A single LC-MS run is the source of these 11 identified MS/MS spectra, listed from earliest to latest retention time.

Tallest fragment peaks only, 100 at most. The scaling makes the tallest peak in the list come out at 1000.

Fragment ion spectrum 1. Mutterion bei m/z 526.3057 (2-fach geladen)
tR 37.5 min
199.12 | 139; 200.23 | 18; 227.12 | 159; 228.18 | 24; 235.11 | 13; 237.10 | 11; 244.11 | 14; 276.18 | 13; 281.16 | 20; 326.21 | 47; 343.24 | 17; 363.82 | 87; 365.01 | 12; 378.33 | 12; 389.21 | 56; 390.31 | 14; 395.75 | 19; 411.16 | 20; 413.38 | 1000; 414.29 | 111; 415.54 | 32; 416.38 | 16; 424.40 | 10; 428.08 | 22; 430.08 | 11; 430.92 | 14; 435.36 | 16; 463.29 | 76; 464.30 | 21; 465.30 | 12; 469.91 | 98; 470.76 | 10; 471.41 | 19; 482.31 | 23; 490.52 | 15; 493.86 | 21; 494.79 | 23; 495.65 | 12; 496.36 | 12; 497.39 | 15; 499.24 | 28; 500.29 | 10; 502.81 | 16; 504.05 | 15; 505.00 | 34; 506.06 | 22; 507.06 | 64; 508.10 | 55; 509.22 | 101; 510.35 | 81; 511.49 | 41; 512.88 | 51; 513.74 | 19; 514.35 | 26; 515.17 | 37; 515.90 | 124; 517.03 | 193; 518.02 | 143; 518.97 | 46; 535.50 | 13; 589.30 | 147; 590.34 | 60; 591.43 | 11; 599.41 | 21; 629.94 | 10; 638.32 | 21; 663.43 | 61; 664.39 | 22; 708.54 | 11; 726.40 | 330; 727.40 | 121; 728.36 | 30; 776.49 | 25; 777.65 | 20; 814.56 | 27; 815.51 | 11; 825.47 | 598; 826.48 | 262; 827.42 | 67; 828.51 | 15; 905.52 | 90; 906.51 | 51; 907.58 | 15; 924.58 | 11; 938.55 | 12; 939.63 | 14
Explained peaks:
ion	m/z
y3	389.21
y5	589.30
y6	726.40
y6 2+	363.82
y7	825.47
y7 2+	413.38
y8 2+	469.91
b2	227.12
b3	326.21
b4	463.29
b6	663.43
b7	776.49
b8	905.52
a2	199.12
y3 M+1	390.31
b4 M+1	464.30
y5 M+1	590.34
b6 M+1	664.39
y6 M+1	727.40
y7 M+1	826.48
b8 M+1	906.51
Peptide: IIVHAELEK (0.90)
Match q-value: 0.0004
Residues whose order the peaks leave open: A5-E6

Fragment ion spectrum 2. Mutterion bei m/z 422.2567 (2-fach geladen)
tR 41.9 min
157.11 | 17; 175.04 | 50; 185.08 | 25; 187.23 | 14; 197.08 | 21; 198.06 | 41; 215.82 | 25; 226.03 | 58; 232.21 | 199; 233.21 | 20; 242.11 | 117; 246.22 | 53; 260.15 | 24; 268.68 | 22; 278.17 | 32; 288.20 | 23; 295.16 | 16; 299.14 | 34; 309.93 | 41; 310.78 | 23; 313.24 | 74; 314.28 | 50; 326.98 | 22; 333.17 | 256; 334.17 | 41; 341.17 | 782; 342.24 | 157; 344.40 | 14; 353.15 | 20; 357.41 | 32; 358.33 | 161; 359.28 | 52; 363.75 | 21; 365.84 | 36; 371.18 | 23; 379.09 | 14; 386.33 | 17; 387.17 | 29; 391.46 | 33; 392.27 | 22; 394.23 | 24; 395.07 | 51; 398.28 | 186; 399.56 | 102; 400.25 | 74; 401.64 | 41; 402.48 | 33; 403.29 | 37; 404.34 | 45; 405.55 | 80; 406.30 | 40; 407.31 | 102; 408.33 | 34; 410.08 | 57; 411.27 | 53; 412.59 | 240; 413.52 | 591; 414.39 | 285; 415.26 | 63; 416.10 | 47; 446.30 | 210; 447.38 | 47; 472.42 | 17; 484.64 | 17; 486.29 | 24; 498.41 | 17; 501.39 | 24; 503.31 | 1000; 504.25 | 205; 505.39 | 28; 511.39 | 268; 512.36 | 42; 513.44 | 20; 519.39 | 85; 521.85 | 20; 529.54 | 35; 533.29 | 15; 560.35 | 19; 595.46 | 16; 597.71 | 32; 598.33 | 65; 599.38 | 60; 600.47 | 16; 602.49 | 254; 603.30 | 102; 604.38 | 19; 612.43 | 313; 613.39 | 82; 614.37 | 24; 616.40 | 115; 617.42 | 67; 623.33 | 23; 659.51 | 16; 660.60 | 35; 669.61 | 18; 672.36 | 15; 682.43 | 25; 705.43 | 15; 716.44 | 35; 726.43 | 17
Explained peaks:
ion	m/z
y2	232.21
y3	333.17
y4	446.30
y5	503.31
y6	602.49
y7 2+	358.33
b3	242.11
b4	341.17
b5	398.28
b6	511.39
b7	612.43
y5-NH3	486.29
p-H2O 2+	413.52
y4 M+1	447.38
y5 M+1	504.25
b6 M+1	512.36
y6 M+1	603.30
b7 M+1	613.39
Peptide: GALVGITGR (0.99)
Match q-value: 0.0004
Residues whose order the peaks leave open: G1-A2, G8-R9

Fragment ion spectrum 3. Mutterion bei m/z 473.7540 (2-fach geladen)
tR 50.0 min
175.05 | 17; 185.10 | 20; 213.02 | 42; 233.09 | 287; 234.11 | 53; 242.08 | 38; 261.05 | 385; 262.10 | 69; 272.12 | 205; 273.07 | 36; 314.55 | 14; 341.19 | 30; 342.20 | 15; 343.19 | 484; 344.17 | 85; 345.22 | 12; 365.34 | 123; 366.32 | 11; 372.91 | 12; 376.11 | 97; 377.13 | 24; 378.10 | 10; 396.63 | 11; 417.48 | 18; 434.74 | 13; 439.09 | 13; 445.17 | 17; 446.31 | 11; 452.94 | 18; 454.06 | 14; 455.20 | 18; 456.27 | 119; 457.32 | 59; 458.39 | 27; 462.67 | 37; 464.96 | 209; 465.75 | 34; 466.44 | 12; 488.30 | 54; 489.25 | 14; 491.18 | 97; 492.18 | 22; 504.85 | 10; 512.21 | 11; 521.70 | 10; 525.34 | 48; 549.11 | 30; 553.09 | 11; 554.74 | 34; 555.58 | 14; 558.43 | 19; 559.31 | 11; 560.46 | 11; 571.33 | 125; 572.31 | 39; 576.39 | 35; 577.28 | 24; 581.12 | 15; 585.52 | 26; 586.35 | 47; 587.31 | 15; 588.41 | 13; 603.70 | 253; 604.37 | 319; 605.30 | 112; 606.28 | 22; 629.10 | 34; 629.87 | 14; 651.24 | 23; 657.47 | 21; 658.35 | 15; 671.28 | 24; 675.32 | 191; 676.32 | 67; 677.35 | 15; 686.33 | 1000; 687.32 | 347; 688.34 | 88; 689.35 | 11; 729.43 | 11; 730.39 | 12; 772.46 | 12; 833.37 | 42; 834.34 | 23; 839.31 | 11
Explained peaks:
ion	m/z
y2	272.12
y3	343.19
y4	456.27
y5	571.33
y6	686.33
y7	833.37
b2	261.05
b3	376.11
b4	491.18
b5	604.37
b6	675.32
b5-H2O	586.35
a2	233.09
p-H2O 2+	464.96
b3 M+1	377.13
b4 M+1	492.18
y5 M+1	572.31
b5-H2O M+1	587.31
b5 M+1	605.30
b6 M+1	676.32
y6 M+1	687.32
y7 M+1	834.34
Peptide: LFDDIAPR (0.99)
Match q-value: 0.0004
Residues whose order the peaks leave open: P7-R8

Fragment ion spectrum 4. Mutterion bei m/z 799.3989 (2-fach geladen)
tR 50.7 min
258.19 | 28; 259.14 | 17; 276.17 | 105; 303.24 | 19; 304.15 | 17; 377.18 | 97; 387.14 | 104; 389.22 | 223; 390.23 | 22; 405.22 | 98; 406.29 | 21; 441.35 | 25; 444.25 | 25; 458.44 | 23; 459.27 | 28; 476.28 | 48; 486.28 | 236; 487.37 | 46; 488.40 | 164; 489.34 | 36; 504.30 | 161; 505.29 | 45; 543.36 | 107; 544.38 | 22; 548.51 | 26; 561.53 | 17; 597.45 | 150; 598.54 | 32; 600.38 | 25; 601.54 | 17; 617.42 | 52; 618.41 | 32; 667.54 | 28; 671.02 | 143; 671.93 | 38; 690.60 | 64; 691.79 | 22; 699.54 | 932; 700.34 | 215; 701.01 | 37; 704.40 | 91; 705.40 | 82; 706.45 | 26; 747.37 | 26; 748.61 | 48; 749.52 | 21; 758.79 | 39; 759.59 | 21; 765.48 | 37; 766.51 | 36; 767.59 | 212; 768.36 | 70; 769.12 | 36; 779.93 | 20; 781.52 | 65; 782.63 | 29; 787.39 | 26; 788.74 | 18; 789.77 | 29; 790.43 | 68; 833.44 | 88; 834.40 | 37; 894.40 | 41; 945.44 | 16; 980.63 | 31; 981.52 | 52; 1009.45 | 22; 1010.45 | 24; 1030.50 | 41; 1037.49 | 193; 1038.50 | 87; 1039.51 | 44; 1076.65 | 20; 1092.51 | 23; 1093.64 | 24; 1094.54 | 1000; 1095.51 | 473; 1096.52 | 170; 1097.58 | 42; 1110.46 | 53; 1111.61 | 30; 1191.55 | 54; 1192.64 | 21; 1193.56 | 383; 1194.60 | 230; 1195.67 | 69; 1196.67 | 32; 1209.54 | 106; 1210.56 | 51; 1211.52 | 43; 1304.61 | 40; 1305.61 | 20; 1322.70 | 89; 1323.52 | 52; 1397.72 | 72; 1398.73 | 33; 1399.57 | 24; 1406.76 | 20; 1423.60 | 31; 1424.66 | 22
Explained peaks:
ion	m/z
y2	276.17
y3	389.22
y4	488.40
y5	617.42
y6	704.40
y7	833.44
y9	1037.49
y10	1094.54
y11	1193.56
y11 2+	597.45
y12 2+	671.02
y13	1397.72
y13 2+	699.54
b4	405.22
b5	504.30
b8	765.48
b9	894.40
b10	981.52
b11	1110.46
b12	1209.54
b13	1322.70
b14	1423.60
b4-H2O	387.14
b5-H2O	486.28
b6-H2O	543.36
b8-H2O	747.37
b11-H2O	1092.51
b12-H2O	1191.55
b13-H2O	1304.61
a4	377.18
a5	476.28
p-H2O 2+	790.43
y3 M+1	390.23
b4 M+1	406.29
b5-H2O M+1	487.37
y4 M+1	489.34
b5 M+1	505.29
b6-H2O M+1	544.38
y7 M+1	834.40
y9 M+1	1038.50
y10 M+1	1095.51
b11 M+1	1111.61
b12-H2O M+1	1192.64
y11 M+1	1194.60
b12 M+1	1210.56
b13 M+1	1323.52
y13 M+1	1398.73
b14 M+1	1424.66
Peptide: TVGFVGGM[+15.9949]ESEVITR (0.99)
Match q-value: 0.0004
Residues whose order the peaks leave open: T1-V2, G7-M8

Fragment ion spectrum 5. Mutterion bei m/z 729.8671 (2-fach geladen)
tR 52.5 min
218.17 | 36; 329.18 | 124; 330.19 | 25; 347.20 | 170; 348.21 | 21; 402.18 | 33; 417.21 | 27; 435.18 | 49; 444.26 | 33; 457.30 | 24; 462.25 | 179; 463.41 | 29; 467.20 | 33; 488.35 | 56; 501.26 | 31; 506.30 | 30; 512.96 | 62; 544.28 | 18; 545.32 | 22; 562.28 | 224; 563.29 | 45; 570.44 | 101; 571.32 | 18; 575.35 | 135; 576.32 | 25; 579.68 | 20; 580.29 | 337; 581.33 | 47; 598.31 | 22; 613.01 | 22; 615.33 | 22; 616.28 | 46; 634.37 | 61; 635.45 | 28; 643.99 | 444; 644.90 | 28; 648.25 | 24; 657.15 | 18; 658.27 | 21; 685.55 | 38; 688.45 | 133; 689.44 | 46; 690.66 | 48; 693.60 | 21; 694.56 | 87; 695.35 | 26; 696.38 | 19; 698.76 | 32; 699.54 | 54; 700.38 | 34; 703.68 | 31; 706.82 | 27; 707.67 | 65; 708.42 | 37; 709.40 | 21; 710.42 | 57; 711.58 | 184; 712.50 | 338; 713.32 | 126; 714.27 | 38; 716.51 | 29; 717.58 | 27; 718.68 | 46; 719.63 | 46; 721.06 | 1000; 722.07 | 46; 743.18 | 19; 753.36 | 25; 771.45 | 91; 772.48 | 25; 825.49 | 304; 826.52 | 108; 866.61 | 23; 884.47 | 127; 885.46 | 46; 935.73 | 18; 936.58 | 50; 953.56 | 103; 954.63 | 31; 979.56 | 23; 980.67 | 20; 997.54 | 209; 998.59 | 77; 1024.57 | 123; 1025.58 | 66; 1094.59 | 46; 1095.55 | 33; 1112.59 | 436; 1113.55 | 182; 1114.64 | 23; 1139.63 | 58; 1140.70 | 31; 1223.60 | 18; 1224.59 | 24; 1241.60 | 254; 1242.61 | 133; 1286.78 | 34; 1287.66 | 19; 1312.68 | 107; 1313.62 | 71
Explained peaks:
ion	m/z
y2	218.17
y3	347.20
y4	462.25
y5	575.35
y6	688.45
y7	825.49
y8	953.56
y9	1024.57
y10	1139.63
y10 2+	570.44
y11 2+	643.99
y12 2+	694.56
b4	435.18
b5	506.30
b6	634.37
b7	771.45
b8	884.47
b9	997.54
b10	1112.59
b11	1241.60
b12	1312.68
y3-H2O	329.18
y4-H2O	444.26
y8-NH3	936.58
b4-H2O	417.21
b5-H2O	488.35
b6-H2O	616.28
b7-H2O	753.36
b9-H2O	979.56
b10-H2O	1094.59
b11-H2O	1223.60
b11-NH3	1224.59
p-H2O 2+	721.06
y4 M+1	463.41
y5 M+1	576.32
b6 M+1	635.45
y6 M+1	689.44
b7 M+1	772.48
y7 M+1	826.52
b8 M+1	885.46
y8 M+1	954.63
b9 M+1	998.59
y9 M+1	1025.58
b10 M+1	1113.55
y10 M+1	1140.70
b11 M+1	1242.61
b12 M+1	1313.62
Peptide: ATFDAQHLIDEAK (0.99)
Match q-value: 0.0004
Residues whose order the peaks leave open: none

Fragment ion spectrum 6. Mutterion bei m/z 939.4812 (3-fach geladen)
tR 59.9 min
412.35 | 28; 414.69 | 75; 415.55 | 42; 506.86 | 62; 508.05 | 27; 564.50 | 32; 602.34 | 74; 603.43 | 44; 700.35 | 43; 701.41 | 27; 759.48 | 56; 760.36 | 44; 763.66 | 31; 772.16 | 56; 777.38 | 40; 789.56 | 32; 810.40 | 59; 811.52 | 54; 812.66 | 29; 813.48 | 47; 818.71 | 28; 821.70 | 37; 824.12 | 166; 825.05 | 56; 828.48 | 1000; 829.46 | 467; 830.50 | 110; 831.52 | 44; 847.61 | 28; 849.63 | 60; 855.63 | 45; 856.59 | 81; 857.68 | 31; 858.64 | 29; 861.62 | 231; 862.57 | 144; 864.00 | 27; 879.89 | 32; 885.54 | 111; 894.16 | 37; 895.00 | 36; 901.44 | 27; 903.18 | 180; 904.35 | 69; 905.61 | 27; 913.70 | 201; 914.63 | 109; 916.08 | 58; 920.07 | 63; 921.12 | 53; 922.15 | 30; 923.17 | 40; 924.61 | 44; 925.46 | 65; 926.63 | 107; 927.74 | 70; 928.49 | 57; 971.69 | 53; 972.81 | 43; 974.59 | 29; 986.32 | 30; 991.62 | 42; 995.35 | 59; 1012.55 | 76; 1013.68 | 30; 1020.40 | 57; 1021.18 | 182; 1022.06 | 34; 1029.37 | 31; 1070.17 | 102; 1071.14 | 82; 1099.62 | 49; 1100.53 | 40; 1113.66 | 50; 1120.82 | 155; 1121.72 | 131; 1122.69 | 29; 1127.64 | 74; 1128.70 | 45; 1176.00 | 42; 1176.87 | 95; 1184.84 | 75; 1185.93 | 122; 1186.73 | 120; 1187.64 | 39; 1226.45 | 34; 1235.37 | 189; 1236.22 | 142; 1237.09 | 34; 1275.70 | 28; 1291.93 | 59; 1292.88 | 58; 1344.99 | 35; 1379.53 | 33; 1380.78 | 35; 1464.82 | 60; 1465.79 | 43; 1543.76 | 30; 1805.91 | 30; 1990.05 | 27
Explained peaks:
ion	m/z
y5	602.34
y7	828.48
y9	1012.55
y10	1127.64
y14 2+	849.63
y15 2+	913.70
y18 2+	1070.17
y19 2+	1120.82
y20 2+	1184.84
y21 2+	1235.37
y21 3+	824.12
y22 3+	861.62
b7	777.38
b9	991.62
b15 2+	903.18
b20 2+	1185.93
y7-H2O	810.40
b7-H2O	759.48
y7 M+1	829.46
y9 M+1	1013.68
y10 M+1	1128.70
Peptide: YALTQTVVDKEMYFDAIPERPTTK (0.99)
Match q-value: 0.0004
Residues whose order the peaks leave open: Y1-A2, V8-D9, E11-F14, A16-I17, P18-E19, P21-K24

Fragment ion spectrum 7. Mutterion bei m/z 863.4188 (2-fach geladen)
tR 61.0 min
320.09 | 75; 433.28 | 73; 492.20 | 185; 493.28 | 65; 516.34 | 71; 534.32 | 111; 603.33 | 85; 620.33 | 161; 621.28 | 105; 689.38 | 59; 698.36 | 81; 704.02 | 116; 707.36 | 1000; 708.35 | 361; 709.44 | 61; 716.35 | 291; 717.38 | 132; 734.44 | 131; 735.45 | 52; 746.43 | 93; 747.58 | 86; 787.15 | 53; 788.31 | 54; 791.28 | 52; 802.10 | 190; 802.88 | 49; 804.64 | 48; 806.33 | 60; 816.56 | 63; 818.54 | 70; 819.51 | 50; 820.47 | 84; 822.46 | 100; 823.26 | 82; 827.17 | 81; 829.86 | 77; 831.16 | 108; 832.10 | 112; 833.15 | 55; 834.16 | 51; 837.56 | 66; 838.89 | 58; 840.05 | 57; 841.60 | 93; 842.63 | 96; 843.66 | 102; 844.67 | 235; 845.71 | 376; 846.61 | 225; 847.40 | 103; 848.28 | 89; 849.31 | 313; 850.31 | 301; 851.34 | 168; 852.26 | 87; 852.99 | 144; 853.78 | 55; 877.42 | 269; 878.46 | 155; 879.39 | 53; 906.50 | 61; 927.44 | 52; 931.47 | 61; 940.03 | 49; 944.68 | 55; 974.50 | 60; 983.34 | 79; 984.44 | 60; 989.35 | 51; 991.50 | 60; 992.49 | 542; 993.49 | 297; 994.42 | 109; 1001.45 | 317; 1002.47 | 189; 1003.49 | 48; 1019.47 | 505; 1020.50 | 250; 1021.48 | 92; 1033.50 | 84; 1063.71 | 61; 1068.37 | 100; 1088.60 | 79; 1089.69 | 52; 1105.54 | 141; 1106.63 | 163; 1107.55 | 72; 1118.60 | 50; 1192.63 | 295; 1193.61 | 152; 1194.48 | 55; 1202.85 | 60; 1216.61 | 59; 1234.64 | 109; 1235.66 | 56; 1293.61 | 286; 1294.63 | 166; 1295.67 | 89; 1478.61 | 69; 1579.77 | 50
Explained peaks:
ion	m/z
y4	492.20
y5	620.33
y6	707.36
y7	820.47
y8	877.42
y9	992.49
y10	1105.54
y11	1192.63
y12	1293.61
y13 2+	704.02
b3	320.09
b4	433.28
b5	534.32
b6	621.28
b7	734.44
b8	849.31
b9	906.50
b10	1019.47
b11	1106.63
b12	1234.64
b14	1478.61
b15	1579.77
y6-H2O	689.38
y9-H2O	974.50
b5-H2O	516.34
b7-H2O	716.35
b10-H2O	1001.45
b12-H2O	1216.61
a10	991.50
b6-H2O or y5-NH3	603.33
y4 M+1	493.28
y6 M+1	708.35
b7-H2O M+1	717.38
b7 M+1	735.45
y8 M+1	878.46
y9 M+1	993.49
b10-H2O M+1	1002.47
b10 M+1	1020.50
b11 M+1	1107.55
y11 M+1	1193.61
b12 M+1	1235.66
y12 M+1	1294.63
Peptide: DGFITSIDGISQDETK (0.99)
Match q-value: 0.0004
Residues whose order the peaks leave open: D1-F3, D13-E14

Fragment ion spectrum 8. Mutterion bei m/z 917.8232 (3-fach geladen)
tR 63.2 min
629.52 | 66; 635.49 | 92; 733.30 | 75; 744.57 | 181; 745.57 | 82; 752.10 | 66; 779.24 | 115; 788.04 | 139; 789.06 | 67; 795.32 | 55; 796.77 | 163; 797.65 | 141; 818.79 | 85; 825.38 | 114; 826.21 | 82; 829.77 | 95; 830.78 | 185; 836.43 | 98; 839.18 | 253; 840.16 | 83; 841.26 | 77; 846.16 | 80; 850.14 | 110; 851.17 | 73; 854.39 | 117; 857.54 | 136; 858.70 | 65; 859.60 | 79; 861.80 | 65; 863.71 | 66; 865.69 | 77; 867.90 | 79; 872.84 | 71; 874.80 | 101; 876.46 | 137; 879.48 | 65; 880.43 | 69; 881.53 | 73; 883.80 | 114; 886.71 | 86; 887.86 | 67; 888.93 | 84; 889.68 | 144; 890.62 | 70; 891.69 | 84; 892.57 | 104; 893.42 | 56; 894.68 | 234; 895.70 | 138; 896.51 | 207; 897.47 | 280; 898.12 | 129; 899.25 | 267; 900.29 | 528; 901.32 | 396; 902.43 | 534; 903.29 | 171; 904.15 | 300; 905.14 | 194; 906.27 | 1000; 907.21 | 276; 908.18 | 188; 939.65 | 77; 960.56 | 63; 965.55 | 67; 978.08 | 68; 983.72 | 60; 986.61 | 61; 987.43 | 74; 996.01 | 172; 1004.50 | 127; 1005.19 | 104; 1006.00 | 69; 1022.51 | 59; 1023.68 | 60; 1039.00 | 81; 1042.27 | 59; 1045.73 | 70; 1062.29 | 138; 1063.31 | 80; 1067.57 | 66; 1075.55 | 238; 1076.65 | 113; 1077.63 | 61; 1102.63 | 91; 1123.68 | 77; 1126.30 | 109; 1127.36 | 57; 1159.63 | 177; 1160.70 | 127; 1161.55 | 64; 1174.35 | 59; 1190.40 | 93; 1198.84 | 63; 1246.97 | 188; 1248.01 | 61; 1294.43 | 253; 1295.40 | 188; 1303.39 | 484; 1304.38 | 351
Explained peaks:
ion	m/z
y5	629.52
y6	744.57
y7	857.54
y9	1045.73
y10	1102.63
y11	1159.63
y14 2+	752.10
y16 2+	839.18
b10	1075.55
b16 2+	825.38
b18 2+	897.47
b20 2+	1004.50
b22 2+	1126.30
b24 2+	1246.97
b25 2+	1303.39
y6 M+1	745.57
y7 M+1	858.70
b10 M+1	1076.65
y11 M+1	1160.70
Peptide: ILGAAWHNLVSSNTQGGSTLDQQLIK (0.99)
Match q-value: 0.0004
Residues whose order the peaks leave open: I1-V10, N13-Q15, Q23-L24

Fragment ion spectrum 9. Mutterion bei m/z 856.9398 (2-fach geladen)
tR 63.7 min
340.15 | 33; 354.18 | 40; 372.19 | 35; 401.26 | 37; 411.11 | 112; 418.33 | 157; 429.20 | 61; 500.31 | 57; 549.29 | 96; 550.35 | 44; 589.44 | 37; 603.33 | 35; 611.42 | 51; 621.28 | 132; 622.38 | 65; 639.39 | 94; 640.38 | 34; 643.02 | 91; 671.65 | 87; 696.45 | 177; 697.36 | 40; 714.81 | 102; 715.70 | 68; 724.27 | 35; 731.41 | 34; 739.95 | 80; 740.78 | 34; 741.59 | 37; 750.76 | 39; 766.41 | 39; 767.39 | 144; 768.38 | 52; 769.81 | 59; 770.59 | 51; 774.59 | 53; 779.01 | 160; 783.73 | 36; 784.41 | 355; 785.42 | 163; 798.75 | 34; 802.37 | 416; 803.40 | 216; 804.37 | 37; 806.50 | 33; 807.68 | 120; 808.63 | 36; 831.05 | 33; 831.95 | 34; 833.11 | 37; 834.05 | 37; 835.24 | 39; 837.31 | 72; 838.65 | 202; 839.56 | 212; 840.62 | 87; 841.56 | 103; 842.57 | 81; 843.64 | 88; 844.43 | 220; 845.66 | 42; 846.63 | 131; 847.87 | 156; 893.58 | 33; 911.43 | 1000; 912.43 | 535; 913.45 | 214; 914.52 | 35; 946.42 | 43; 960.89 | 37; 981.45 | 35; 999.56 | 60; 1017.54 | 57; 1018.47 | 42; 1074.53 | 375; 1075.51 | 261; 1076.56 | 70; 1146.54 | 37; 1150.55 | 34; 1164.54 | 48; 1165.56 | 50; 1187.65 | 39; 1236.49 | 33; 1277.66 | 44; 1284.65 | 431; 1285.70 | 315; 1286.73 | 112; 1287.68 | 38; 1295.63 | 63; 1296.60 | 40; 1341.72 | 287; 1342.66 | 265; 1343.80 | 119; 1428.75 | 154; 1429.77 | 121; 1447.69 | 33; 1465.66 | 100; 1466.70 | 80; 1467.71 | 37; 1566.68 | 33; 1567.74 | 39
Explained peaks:
ion	m/z
y4	418.33
y5	549.29
y6	696.45
y7	767.39
y9	911.43
y10	1074.53
y11	1187.65
y12	1284.65
y12 2+	643.02
y13	1341.72
y13 2+	671.65
y14	1428.75
y14 2+	714.81
y16 2+	779.01
y17 2+	807.68
b5	372.19
b6	429.20
b8	639.39
b9	802.37
b11	946.42
b12	1017.54
b13	1164.54
b14	1295.63
b16	1465.66
b17	1566.68
b5-H2O	354.18
b6-H2O	411.11
b8-H2O	621.28
b9-H2O	784.41
b12-H2O	999.56
b13-H2O	1146.54
b14-H2O	1277.66
b16-H2O	1447.69
a8	611.42
p-H2O 2+	847.87
y5 M+1	550.35
b8-H2O M+1	622.38
b8 M+1	640.38
y6 M+1	697.36
y7 M+1	768.38
b9-H2O M+1	785.42
b9 M+1	803.40
y9 M+1	912.43
b12 M+1	1018.47
y10 M+1	1075.51
y12 M+1	1285.70
b14 M+1	1296.60
y13 M+1	1342.66
y14 M+1	1429.77
b16 M+1	1466.70
b17 M+1	1567.74
Peptide: VGGASGPLYGSAFMGITK (0.99)
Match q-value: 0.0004
Residues whose order the peaks leave open: G3-A4, G10-S11, G15-I16

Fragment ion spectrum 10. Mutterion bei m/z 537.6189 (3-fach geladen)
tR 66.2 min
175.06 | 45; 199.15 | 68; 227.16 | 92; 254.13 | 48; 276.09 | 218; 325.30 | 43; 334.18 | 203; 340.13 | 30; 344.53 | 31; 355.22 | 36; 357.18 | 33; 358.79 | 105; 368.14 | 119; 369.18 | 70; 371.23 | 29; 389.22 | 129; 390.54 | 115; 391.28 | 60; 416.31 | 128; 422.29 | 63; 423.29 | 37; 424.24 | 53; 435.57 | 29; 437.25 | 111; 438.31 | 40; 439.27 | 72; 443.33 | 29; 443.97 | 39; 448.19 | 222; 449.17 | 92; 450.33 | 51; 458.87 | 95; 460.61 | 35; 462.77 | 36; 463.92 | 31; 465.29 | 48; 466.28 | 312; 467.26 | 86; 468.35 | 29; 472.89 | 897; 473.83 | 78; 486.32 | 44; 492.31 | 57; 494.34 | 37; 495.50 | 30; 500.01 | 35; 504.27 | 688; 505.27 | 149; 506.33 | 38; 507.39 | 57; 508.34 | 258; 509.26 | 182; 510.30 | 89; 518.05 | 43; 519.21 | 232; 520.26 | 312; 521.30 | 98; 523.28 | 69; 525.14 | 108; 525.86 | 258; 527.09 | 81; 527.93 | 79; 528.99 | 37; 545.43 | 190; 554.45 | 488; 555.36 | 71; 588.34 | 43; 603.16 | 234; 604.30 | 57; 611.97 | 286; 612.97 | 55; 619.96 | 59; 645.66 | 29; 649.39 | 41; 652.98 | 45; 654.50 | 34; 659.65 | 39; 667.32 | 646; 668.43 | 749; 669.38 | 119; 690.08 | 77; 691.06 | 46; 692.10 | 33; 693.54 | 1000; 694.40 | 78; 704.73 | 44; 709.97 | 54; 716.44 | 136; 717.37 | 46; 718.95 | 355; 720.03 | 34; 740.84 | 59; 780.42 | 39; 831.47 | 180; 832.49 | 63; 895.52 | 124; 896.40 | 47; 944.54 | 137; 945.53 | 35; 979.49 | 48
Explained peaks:
ion	m/z
y1	175.06
y2	276.09
y3	389.22
y4	504.27
y5	667.32
y5 2+	334.18
y6	780.42
y7	895.52
y7 2+	448.19
b6	716.44
b6 2+	358.79
b7	831.47
b7 2+	416.31
b8	944.54
b8 2+	472.89
b9 2+	554.45
b10 2+	611.97
b11 2+	668.43
b12 2+	718.95
y3-H2O	371.23
b9-H2O 2+	545.43
y4 M+1	505.27
b6 M+1	717.37
b7 M+1	832.49
y7 M+1	896.40
b8 M+1	945.53
Peptide: KMTEIIDLYDLTR (0.99)
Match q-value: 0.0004
Residues whose order the peaks leave open: K1-I6

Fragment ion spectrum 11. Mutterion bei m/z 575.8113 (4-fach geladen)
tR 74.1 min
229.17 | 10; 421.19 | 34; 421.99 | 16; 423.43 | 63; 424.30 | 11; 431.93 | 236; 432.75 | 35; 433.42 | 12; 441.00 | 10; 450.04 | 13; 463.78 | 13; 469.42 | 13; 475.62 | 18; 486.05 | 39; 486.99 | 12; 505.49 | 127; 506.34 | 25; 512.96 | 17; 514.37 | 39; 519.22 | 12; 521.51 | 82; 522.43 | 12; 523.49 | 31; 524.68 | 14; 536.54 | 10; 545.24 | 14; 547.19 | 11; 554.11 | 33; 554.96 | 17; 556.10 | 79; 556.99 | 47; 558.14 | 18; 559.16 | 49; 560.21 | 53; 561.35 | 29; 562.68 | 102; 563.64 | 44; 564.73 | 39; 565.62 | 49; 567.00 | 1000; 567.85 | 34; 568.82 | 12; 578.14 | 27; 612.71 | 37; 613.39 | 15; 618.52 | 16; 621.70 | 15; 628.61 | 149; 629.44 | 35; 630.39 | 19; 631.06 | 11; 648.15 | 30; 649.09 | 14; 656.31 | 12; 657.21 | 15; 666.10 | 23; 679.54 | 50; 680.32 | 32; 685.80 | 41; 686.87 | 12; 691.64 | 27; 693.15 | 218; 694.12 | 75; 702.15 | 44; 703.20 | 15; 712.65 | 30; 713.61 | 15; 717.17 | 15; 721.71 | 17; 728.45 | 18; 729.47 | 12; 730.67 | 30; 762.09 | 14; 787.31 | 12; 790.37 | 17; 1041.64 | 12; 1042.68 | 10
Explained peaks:
ion	m/z
y9 2+	523.49
y12 2+	666.10
y13 2+	730.67
b5	514.37
b10 2+	521.51
b12 2+	628.61
b13-H2O 2+	693.15
Peptide: VEALTDVIEAITFSTQHLANK (0.90)
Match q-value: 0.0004
Residues whose order the peaks leave open: V1-T5, D6-I8, I11-T12, F13-K21

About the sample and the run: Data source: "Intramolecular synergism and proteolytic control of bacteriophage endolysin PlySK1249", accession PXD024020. Organisms in this study: Streptococcus agalactiae FSL S3-026 and Streptococcus dysgalactiae subsp. equisimilis SK1249. The study examines how the multidomain architecture of the Streptococcus dysgalactiae phage endolysin PlySK1249 (amidase, LysM binding and CHAP endopeptidase domains) contributes to lysis and how host cell wall proteases cleave it. LC-MS/MS was used for three purposes: peptidoglycan digests from the full enzyme and truncated constructs, gel bands of proteolysed endolysin, and size-exclusion fractions of a cell wall protein extract, to identify the proteases. The enzyme used for digestion was trypsin. Low-resolution MS/MS; allow 0.5 m/z on fragment masses.